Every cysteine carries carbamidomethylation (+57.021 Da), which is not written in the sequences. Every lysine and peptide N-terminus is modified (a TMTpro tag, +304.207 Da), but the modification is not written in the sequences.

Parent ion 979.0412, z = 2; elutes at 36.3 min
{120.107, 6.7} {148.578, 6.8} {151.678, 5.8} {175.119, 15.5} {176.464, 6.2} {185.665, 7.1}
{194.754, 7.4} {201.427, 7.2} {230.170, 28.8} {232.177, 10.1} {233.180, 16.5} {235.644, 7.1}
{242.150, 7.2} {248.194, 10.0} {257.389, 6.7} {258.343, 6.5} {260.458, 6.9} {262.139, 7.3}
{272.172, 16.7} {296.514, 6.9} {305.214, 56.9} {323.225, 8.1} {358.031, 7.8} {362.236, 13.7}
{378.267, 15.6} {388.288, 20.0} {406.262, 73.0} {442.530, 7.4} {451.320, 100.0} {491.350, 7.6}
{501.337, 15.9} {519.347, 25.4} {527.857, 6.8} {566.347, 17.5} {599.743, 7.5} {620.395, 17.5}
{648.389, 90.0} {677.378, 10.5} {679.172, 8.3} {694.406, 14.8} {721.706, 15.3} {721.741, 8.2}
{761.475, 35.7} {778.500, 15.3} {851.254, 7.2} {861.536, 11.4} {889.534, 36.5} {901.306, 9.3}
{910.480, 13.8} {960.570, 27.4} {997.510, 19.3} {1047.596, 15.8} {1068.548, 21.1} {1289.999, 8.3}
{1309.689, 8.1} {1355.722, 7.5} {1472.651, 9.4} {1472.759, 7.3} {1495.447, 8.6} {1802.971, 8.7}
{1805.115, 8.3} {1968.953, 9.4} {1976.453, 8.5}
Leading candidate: TLELQASSEQDK [99%]
Modified residues: only the fixed ones
Calculated monoisotopic mass: 1956.0661 Da
Error: +0.9 ppm
Share of listed intensity explained: 62%
Protein match: FYVE, RhoGEF and PH domain-containing protein 4 (Fgd4, O88387)
Protein positions: 498-509
Protein's organism: Rattus norvegicus
Precursor neutral mass: 1956.068 Da
Residues whose order the peaks leave open: S8-E9
Fragment matches:
{120.107, 6.7}(?) {148.578, 6.8}(?) {151.678, 5.8}(?) {175.119, 15.5}(?) {176.464, 6.2}(?) {185.665, 7.1}(?)
{194.754, 7.4}(?) {201.427, 7.2}(?) {230.170, 28.8}(?) {232.177, 10.1}(?) {233.180, 16.5}(?) {235.644, 7.1}(?)
{242.150, 7.2}(int. LQ) {248.194, 10.0}(?) {257.389, 6.7}(?) {258.343, 6.5}(?) {260.458, 6.9}(?) {262.139, 7.3}(?)
{272.172, 16.7}(?) {296.514, 6.9}(?) {305.214, 56.9}(cleaved tag) {323.225, 8.1}(?) {358.031, 7.8}(?) {362.236, 13.7}(?)
{378.267, 15.6}(a1) {388.288, 20.0}(?) {406.262, 73.0}(b1) {442.530, 7.4}(?) {451.320, 100.0}(y1) {491.350, 7.6}(a2)
{501.337, 15.9}(b2-H2O) {519.347, 25.4}(b2) {527.857, 6.8}(?) {566.347, 17.5}(y2) {599.743, 7.5}(?) {620.395, 17.5}(a3)
{648.389, 90.0}(b3) {677.378, 10.5}(y3-NH3) {679.172, 8.3}(?) {694.406, 14.8}(y3) {721.706, 15.3}(?) {721.741, 8.2}(?)
{761.475, 35.7}(b4) {778.500, 15.3}(?) {851.254, 7.2}(?) {861.536, 11.4}(a5) {889.534, 36.5}(b5) {901.306, 9.3}(?)
{910.480, 13.8}(y5) {960.570, 27.4}(b6) {997.510, 19.3}(y6) {1047.596, 15.8}(b7) {1068.548, 21.1}(y7) {1289.999, 8.3}(?)
{1309.689, 8.1}(y9) {1355.722, 7.5}(?) {1472.651, 9.4}(?) {1472.759, 7.3}(?) {1495.447, 8.6}(?) {1802.971, 8.7}(?)
{1805.115, 8.3}(?) {1968.953, 9.4}(?) {1976.453, 8.5}(?)

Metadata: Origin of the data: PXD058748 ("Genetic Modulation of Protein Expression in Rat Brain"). Sample source (organism): Rattus norvegicus. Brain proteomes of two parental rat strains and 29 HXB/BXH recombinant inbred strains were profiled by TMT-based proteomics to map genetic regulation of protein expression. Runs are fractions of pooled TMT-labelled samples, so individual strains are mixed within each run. The sample: material: whole brain. Proteins were subjected to digestion with trypsin. These are HCD spectra acquired on Orbitrap Fusion.